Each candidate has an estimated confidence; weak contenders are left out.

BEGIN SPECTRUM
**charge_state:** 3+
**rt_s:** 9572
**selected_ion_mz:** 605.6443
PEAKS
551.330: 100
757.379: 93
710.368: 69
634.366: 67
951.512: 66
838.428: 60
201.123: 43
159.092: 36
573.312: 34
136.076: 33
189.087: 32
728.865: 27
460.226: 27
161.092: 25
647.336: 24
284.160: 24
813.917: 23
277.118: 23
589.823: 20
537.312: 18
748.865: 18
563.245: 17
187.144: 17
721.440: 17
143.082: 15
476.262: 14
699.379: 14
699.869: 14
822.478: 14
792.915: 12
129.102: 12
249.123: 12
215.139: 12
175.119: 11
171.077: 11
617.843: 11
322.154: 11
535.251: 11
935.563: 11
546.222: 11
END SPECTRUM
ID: STIGYDNIIQHLNNGR, 99%
Precursor mass error: +2.2 ppm
Explained intensity: 58%
Cleavages seen: 11 of 15
Stretches of unproven order: S1-T2, N7-I8, N13-G15
Fragment assignments:
757.379  y13²⁺
710.368  y6
951.512  y8
838.428  y7
573.312  y5
136.076  immonium Y
189.087  b2
728.865  y12²⁺
460.226  y4
161.092  a2
647.336  y11²⁺
284.160  b3-H2O
813.917  y14²⁺
589.823  y10²⁺
748.865  y13-NH3²⁺
187.144  internal TI-CO
476.262  y8²⁺
215.139  internal TI
175.119  y1
171.077  b2-H2O

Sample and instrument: The sample derives from Homo sapiens. Experimental condition: material: peripheral blood mononuclear cell nuclear extract; treatment: none (nuclear proteome); extract: nuclear extract, FASP digest; method: label-free, UPS2 spike-in. The fragments were produced by HCD.